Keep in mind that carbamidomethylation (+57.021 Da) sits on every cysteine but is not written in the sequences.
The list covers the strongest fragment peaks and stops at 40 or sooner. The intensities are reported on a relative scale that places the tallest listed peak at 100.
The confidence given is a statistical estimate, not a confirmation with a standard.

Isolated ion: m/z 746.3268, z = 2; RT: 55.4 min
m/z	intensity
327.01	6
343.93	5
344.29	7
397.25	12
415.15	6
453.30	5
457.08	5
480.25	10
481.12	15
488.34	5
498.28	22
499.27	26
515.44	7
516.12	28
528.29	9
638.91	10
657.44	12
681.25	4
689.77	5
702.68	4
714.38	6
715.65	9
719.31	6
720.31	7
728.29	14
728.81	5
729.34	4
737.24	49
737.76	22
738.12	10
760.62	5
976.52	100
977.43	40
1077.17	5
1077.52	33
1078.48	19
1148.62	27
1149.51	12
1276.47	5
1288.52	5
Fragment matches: 976.52 y8, 1077.52 y9, 1148.62 y10, 1276.47 y12, 638.91 y12(2+), 344.29 b4, 415.15 b5, 516.12 b6, 1288.52 b12, 327.01 b4-NH3, 397.25 b5-H2O, 498.28 b6-H2O, 499.27 b6-NH3, 488.34 a6, 714.38 a8, 737.24 prec-H2O(2+), 977.43 y8 iso1, 1078.48 y9 iso1, 1149.51 y10 iso1
Sequences that fit: {"NTGAATPECWAEGK": "90%"}
Precursor error: -4.7 ppm
Matched intensity: 71%
Bonds covered: 5 of 13
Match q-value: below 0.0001

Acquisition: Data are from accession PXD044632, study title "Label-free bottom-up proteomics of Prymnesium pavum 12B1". The sample was obtained from Prymnesium parvum. Peptides were produced with trypsin as the protease. Fragmentation was carried out by CID, with Orbitrap Fusion as the instrument. Fragments were measured at unit resolution, so match them within 0.5 m/z.